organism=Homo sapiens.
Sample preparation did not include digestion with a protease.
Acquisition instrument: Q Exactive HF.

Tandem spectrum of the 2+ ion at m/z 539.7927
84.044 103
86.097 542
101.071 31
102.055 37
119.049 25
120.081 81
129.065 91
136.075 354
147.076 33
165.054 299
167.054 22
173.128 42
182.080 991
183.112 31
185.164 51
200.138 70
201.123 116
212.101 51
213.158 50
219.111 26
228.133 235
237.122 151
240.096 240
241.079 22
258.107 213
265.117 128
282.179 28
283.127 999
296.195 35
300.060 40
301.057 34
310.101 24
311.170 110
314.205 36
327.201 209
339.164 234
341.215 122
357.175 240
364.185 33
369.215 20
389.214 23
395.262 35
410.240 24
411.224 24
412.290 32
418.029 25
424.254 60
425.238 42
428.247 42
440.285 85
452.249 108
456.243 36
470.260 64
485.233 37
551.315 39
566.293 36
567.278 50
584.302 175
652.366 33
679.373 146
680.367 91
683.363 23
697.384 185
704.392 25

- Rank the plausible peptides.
  #1 EQVINLVTY 0.99

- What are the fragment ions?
  m/z 84.044: imm(E-H2O)
m/z 86.097: imm(L/I)
m/z 101.071: imm(Q)
m/z 102.055: a1+
m/z 136.075: imm(Y)
m/z 173.128: internal VT-CO
m/z 182.080: y1+
m/z 183.112: internal VT-H2O
m/z 185.164: internal VI-CO
m/z 200.138: internal QV-CO
m/z 201.123: internal VT
m/z 213.158: internal VI
m/z 228.133: internal QV
m/z 240.096: b2-H2O+
m/z 241.079: b2-NH3+
m/z 258.107: b2+
m/z 265.117: y2-H2O+
m/z 283.127: y2+
m/z 296.195: internal LVT-H2O
m/z 314.205: internal LVT
m/z 327.201: internal VIN
m/z 339.164: b3-H2O+
m/z 341.215: internal QVI
m/z 357.175: b3+
m/z 364.185: y3-H2O+
m/z 428.247: internal NLVT
m/z 440.285: internal VINL
m/z 452.249: b4-H2O+
m/z 470.260: b4+
m/z 566.293: b5-H2O+
m/z 567.278: b5-NH3+
m/z 584.302: b5+
m/z 679.373: b6-H2O+
m/z 680.367: b6-H2O+ 13C
m/z 697.384: b6+
m/z 704.392: y6-H2O+

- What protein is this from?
  Sterile alpha motif domain-containing protein 9-like (SAMD9L, Q8IVG5), residues 779 to 787.